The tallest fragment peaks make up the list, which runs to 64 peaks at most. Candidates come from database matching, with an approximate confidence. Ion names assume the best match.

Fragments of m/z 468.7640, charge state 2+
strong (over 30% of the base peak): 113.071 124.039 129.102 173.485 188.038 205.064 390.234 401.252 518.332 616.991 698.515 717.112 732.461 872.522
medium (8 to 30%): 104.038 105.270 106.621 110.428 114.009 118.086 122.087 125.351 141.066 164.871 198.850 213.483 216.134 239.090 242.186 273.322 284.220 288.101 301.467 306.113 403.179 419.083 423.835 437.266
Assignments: [(518.332, "y5"), (401.252, "internal KGSK"), (205.064, "b2"), (732.461, "y7"), (390.234, "y4"), (288.101, "b3-H2O"), (306.113, "b3"), (141.066, "b2-CH4SO"), (118.086, "y1")]
Putative IDs:
* GM(+15.99)TIKGSKV - very strong, 99%
Modified residues: oxidation on M2
Chemical formula: C39H73N11O13S
Theoretical neutral mass: 935.5110 Da
Precursor error: +2.6 ppm
Matched intensity: 35%
Protein match: Ribonucleoprotein PTB-binding 2 (RAVER2, Q9HCJ3)
Taxon: Homo sapiens
Residues the ladder does not order: G1-M2, G6-K8

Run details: organism=Homo sapiens. Sample conditions: run type: fraction series; strain: SK-N-MC expressing HLA-A*02:01; material: cells; health: Ewing sarcoma; treatment: untreated; extract: HLA class I peptides (bb7.2 immunoprecipitation); fraction: 1. A protease was not used on the sample before the peptides were measured. What were the spectra measured on? Orbitrap Fusion.